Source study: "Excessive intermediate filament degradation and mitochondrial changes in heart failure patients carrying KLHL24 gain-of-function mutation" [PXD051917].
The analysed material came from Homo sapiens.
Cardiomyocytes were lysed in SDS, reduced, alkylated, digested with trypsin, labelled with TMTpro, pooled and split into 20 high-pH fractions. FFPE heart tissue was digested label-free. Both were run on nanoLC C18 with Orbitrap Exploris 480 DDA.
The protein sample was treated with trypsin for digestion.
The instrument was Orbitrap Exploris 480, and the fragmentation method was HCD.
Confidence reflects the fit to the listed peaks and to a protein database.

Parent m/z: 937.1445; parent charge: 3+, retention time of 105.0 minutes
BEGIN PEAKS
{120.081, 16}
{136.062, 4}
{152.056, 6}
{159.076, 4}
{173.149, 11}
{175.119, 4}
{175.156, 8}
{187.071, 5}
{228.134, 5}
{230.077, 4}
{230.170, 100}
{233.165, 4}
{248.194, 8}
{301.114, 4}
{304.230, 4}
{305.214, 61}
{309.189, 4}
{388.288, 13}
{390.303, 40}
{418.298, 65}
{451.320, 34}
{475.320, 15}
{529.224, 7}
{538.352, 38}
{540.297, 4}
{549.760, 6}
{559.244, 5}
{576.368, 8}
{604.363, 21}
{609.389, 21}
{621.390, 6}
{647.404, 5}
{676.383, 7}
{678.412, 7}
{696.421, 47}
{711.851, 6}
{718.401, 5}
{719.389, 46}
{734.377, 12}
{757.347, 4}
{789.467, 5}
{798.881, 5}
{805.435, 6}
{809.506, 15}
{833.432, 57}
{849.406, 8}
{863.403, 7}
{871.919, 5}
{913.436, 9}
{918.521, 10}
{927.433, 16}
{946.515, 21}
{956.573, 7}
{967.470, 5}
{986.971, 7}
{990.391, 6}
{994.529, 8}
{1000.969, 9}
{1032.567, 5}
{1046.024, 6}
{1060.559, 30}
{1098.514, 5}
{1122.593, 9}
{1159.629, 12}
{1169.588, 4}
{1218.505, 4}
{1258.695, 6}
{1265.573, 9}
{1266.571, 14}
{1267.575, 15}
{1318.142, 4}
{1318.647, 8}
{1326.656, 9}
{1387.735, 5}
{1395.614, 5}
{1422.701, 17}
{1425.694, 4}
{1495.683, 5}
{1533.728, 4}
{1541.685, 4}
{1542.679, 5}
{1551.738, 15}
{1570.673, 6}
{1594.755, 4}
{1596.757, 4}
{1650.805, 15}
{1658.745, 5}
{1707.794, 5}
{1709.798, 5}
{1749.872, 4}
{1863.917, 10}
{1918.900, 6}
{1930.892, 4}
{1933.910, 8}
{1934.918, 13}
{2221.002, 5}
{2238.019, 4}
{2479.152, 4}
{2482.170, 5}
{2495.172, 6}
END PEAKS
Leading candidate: unidentified
Neutral mass: 2808.412 Da